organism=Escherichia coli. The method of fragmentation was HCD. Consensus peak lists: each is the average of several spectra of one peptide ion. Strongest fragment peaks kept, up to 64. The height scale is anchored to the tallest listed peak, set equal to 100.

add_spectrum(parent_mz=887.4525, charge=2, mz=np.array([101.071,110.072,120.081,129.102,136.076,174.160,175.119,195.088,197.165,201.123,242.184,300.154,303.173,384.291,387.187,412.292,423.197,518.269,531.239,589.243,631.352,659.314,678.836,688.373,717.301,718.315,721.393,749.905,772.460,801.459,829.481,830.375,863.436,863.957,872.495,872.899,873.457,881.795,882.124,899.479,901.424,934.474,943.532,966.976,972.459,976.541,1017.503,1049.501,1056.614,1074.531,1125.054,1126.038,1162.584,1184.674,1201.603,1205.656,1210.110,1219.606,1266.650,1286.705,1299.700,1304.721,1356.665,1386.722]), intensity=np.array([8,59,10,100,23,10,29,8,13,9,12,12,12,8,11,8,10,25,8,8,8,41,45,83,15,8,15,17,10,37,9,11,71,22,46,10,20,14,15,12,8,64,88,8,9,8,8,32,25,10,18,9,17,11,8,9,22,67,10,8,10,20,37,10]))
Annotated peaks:
943.532 y9
688.373 y6
872.495 y8
801.459 y7
175.119 y1
1056.614 y10
518.269 y4
303.173 y2
300.154 b3
387.187 b4
101.071 Q immonium
631.352 y5
589.243 b6
Best candidate: ADISSDQ[Deamidated]IAAIGITNQR
Assignment confidence: 99%
Share of listed intensity explained: 28%
Species: Escherichia coli